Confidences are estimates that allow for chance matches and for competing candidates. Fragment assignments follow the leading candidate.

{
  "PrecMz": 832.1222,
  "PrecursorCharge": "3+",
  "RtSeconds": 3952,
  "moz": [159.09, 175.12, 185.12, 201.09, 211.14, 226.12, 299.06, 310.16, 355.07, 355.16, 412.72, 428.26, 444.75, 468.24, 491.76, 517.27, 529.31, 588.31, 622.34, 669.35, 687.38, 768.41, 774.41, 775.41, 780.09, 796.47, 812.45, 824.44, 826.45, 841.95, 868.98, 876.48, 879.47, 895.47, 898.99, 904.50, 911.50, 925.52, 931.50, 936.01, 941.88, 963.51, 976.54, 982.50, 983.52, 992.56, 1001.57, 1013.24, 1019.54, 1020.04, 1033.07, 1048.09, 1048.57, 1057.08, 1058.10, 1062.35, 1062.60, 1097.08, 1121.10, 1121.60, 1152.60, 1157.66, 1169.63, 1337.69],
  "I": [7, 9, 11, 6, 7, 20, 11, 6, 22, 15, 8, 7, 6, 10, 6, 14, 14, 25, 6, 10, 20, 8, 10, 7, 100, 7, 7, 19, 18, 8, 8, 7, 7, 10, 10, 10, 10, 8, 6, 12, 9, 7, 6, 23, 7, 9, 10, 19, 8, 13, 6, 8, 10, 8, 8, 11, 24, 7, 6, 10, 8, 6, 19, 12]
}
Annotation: 517.27 = y6, 588.31 = y7 +A, 687.38 = y8 +V, 824.44 = y9 +H, 412.72 = y9++, 895.47 = y10 +A, 982.50 = y11 +S, 491.76 = y11++, 1152.60 = y13 +GI, 1337.69 = y15 +GQ, 669.35 = y15++, 879.47 = y18++ +H(cam)LI, 936.01 = y19++ +I, 992.56 = y20++ +I, 1057.08 = y21++ +E, 1121.10 = y22++ +Q, 1169.63 = y23++ +P, 780.09 = y23+++, 931.50 = b8, 1157.66 = b10 +LI, 904.50 = b17++, 1048.57 = y21-NH3++, 826.45 = precursor-NH3+++, 355.16 = int(PQE), 468.24 = int(PQEI), 775.41 = int(PQEIIH(cam)), 1121.60 = y22++ M+1
Peptide: GVPQEIIH(cam)LIGQGISAHVAGAAGNK
Conf.: 0.90
Modified residues: carbamidomethylation on H8
Molecular formula: C109H180N34O33
Precursor error: -0.2 ppm
Share of listed intensity explained: 53%
Bond coverage: 15 of 24

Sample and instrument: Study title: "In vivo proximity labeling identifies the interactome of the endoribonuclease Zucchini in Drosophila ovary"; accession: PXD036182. Species of origin: Drosophila melanogaster. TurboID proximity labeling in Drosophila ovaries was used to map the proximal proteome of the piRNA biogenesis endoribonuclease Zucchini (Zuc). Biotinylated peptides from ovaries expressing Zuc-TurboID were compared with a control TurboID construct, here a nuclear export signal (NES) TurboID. Sample conditions: material: ovary; extract: streptavidin-enriched biotinylated peptides. Digested with trypsin. These are HCD spectra acquired on Orbitrap Eclipse.